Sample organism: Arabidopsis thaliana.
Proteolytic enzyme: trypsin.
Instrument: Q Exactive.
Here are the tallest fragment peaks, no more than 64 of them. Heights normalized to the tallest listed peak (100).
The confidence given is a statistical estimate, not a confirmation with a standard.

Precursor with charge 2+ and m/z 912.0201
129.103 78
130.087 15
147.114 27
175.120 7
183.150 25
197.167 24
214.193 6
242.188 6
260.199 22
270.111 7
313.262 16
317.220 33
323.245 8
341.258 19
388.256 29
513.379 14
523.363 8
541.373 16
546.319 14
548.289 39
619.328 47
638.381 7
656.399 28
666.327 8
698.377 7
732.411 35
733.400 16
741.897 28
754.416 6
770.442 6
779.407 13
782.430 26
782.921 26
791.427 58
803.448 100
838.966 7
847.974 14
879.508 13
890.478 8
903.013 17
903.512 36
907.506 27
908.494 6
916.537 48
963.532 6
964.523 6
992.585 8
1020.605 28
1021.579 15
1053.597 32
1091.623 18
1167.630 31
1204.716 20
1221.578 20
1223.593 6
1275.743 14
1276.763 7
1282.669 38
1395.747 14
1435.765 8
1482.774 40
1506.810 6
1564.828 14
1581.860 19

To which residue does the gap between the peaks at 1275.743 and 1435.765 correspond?
Between the peaks lies a gap of 160.022, matching cysteine (C) with carbamidomethylation, for which the residue mass is 160.031.

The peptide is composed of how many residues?
Length: 17 residues.

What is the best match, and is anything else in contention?
KIVSLDNHIALAC[Carbamidomethyl]AGLK
Assignment confidence: 0.99

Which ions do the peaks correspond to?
{"803.448": "y8", "129.103": "y1-H2O", "791.427": "y15 2+", "916.537": "y9", "619.328": "y6", "1482.774": "y14", "548.289": "y5", "1282.669": "y12", "903.512": "p-NH3 2+", "732.411": "y7", "317.220": "y3", "1053.597": "y10", "1167.630": "y11", "388.256": "y4", "741.897": "y14 2+", "1020.605": "b9", "656.399": "b6", "147.114": "y1", "907.506": "b8", "782.430": "b15 2+", "782.921": "y15-NH3 2+", "260.199": "y2", "1204.716": "b11", "341.258": "b3", "1581.860": "y15", "1091.623": "b10", "903.013": "p-H2O 2+", "313.262": "a3", "541.373": "b5", "130.087": "y1-NH3", "513.379": "a5", "1564.828": "y15-NH3", "847.974": "y16 2+", "1275.743": "b12", "1395.747": "y13", "546.319": "b10 2+", "879.508": "a8", "323.245": "b3-H2O", "890.478": "b8-NH3", "523.363": "b5-H2O", "1435.765": "b13", "838.966": "b16 2+", "638.381": "b12 2+", "698.377": "y13 2+", "214.193": "a2", "242.188": "b2", "770.442": "b7", "1506.810": "b14"}